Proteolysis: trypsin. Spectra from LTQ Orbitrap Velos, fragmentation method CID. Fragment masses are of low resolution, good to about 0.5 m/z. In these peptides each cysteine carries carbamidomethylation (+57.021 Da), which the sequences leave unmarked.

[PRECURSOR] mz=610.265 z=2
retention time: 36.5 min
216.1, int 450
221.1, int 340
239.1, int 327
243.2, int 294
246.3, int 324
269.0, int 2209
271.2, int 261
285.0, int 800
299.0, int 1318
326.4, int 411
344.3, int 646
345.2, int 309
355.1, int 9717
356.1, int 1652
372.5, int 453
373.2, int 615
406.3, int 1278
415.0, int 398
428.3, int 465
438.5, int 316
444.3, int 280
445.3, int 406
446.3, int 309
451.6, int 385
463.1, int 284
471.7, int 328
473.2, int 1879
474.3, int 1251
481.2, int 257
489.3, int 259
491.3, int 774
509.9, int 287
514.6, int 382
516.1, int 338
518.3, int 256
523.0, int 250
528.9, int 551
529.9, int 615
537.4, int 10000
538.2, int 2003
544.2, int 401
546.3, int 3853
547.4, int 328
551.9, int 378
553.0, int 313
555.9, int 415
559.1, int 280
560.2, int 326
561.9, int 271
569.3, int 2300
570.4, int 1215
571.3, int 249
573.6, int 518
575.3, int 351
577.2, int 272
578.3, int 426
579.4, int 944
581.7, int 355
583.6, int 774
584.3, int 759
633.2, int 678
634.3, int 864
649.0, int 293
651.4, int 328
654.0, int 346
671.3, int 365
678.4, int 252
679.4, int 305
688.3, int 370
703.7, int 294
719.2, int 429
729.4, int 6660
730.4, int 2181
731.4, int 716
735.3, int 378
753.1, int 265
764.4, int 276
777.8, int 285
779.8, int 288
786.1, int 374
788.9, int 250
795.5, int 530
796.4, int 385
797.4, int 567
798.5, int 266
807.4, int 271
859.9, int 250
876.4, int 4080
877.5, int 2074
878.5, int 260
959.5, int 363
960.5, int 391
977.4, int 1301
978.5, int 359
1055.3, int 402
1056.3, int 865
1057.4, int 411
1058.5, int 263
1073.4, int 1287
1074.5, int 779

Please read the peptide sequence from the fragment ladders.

Precursor: m/z 610.265; charge: 2+; neutral mass: 1218.515 Da.

y ions: C-terminus first, starting mass water plus a proton (19.018):
y2 246.3: +227.3 = maybe A + R, or K/Q + V, or L/I + N; order not shown
y3 406.3: +160.0 = C(+57.02)
y4 569.3: +163.0 = Y
y5 729.4: +160.1 = C(+57.02)
y6 876.4: +147.0 = F
y7 977.4: +101.0 = T
Last y -> MH+ (whole peptide): 242.1 = maybe E + L/I, or K/Q + N; order not shown

Reading the b ions from the N-terminus, with a proton (1.007) as the start:
b? 243.2: +242.2 = maybe E + L/I, or K/Q + N; order not shown
b? 344.3: +101.1 = T
b? 491.3: +147.0 = F
b? 651.4: +160.1 = C(+57.02)
b? 1073.4: +422.0 = a stretch of undetermined residues
MH+ less water exceeds the last b ion by 128.1, corresponding to K/Q

Across the two ladders, b 1073.4 to the complement of y 246.3: 99.2 = V

What the steps support is <gap 242.2>TFCYCV(K/Q); they leave the rest open.

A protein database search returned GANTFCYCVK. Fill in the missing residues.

GAN accounts for the 242.2 gap (calc. 242.102).
Calculated mass 1218.516 Da; observed 1218.515 Da.

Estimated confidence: almost certain, 99%
Interpreted peaks: 243.2 is b(3); 246.3 is y(2); 344.3 is b(4); 406.3 is y(3); 473.2 is b(5)-H2O; 491.3 is b(5); 537.4 is y(8)-H2O(2+); 546.3 is y(8)(2+); 569.3 is y(4); 634.3 is b(6)-NH3; 651.4 is b(6); 729.4 is y(5); 730.4 is y(5) M+1; 876.4 is y(6); 877.5 is y(6) M+1; 977.4 is y(7); 978.5 is y(7) M+1; 1073.4 is b(9)